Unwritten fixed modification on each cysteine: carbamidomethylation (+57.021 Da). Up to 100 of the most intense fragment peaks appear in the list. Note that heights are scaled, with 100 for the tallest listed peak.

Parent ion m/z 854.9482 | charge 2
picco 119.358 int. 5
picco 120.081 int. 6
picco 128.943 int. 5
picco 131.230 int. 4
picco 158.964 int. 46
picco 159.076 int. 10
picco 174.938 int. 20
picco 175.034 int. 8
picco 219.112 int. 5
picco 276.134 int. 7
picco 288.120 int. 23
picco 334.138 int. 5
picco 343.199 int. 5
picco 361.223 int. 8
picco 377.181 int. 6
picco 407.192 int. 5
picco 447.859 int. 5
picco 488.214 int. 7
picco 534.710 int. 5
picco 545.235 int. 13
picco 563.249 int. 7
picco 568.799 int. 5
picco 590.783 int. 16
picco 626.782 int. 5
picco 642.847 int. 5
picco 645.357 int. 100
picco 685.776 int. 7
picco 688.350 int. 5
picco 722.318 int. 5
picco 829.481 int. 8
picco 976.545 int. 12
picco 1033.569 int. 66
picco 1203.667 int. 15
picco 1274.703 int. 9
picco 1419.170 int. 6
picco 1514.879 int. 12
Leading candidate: TGEFAGIGFAIPSNTVK
Confidence: 99%
Competing matches: none
Modified residues: none
Calculated mass: 1707.8832 Da
Precursor error: -0.8 ppm
Bond coverage: 9 of 16
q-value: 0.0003
Protein: 2-alkenal reductase (NCAV_1083, A0A2K5ARH5)
Protein positions: 247-263
What each peak is: 120.08 is Imm-F, 159.08 is b2, 219.11 is internal FA, 276.13 is internal FAG, 288.12 is b3, 334.14 is internal GEF, 488.21 is b5-H2O, 545.24 is b6-H2O, 563.25 is b6, 645.36 is y6, 829.48 is y8, 976.55 is y9, 1033.57 is y10, 1203.67 is y12, 1274.70 is y13

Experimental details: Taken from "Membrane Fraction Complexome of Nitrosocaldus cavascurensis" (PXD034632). Material from Candidatus Nitrosocaldus cavascurensis was analysed. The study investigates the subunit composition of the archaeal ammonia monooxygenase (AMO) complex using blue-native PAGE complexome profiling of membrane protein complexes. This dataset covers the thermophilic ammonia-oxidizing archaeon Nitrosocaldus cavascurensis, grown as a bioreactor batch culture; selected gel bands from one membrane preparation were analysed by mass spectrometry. Recorded for this sample: material: cell membrane fraction; medium: freshwater medium with 1 mM ammonium chloride and 1 mM pyruvate; setting: bioreactor batch culture at 68 °C, pH 7.0; extract: n-dodecyl-beta-D-maltoside solubilized membrane proteins, blue-native PAGE gel bands. Digested with trypsin. Mass spectrometer: Q Exactive HF. Processing: isotope clusters collapsed and converted to charge 1; other peaks left as measured.